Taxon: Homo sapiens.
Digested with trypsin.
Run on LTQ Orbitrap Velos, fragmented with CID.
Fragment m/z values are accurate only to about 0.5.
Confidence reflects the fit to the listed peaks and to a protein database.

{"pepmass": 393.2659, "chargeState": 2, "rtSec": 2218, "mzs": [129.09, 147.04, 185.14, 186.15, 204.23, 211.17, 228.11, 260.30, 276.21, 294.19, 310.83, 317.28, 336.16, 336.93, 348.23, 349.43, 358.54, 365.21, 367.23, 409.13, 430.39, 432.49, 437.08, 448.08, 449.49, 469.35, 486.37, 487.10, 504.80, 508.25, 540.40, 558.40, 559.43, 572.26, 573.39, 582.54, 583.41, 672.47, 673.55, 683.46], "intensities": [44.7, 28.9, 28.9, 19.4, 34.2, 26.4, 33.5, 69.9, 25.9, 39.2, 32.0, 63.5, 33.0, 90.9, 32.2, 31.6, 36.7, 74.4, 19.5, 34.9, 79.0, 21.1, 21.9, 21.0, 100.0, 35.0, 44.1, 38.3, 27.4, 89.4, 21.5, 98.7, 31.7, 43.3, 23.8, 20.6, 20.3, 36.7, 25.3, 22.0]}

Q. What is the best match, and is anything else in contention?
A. LNKLLGK [near certain]

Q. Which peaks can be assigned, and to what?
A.
147.04,y1
204.23,y2
317.28,y3
430.39,y4
558.40,y5
672.47,y6
336.93,y6 2+
228.11,b2
469.35,b4
582.54,b5
129.09,y1-H2O
540.40,y5-H2O
211.17,b2-NH3
559.43,y5 isotope

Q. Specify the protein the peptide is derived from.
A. Histone H2A type 1-D (H2AC7, P20671), residues 94 to 100; it is shared, with other genes numbering 6.

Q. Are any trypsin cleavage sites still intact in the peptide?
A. Count: 1. Location: after K3.

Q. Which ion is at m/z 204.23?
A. m/z 204.23: y2, the last 2 residues (GK), charge 1+.

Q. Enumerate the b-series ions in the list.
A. b2, b4 and b5.